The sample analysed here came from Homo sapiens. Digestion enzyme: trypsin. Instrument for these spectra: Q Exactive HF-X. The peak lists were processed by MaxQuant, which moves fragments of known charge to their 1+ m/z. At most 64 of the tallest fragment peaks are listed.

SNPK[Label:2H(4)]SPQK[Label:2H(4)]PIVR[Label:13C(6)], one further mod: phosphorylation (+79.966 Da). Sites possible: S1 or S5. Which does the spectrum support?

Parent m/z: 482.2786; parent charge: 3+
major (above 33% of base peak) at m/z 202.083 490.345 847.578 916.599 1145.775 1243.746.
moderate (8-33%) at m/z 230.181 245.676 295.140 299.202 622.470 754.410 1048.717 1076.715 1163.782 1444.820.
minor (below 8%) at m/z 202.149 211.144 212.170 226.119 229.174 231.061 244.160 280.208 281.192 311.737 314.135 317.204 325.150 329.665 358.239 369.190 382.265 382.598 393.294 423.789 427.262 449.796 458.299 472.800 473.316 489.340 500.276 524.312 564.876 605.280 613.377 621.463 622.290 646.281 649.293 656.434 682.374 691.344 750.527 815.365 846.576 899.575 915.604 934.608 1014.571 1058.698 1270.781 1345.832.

The modification is placed on S5, which gives SNPK[Label:2H(4)]S[Phospho]PQK[Label:2H(4)]PIVR[Label:13C(6)]. Agreement with b2 at 202.083, y8 at 1014.571 and y10 at 1243.746 is found for S5 but not for S1.

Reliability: confident
Labelled peaks:
280.208 → y2
393.294 → y3
490.345 → y4
245.676 → y4(2+)
622.470 → y5
311.737 → y5(2+)
750.527 → y6
847.578 → y7
1014.571 → y8
1243.746 → y10
202.083 → b2
473.316 → y4-NH3
916.599 → y8-H3PO4
1048.717 → y9-H3PO4
1145.775 → y10-H3PO4
613.377 → y10-H2O(2+)
500.276 → b5-H3PO4
1444.820 → precursor
211.144 → internal PI
226.119 → internal PQ
230.181 → internal PK[Label:2H(4)]
358.239 → internal PQK[Label:2H(4)]
622.290 → internal PK[Label:2H(4)]S[Phospho]PQ
754.410 → internal PK[Label:2H(4)]S[Phospho]PQK[Label:2H(4)]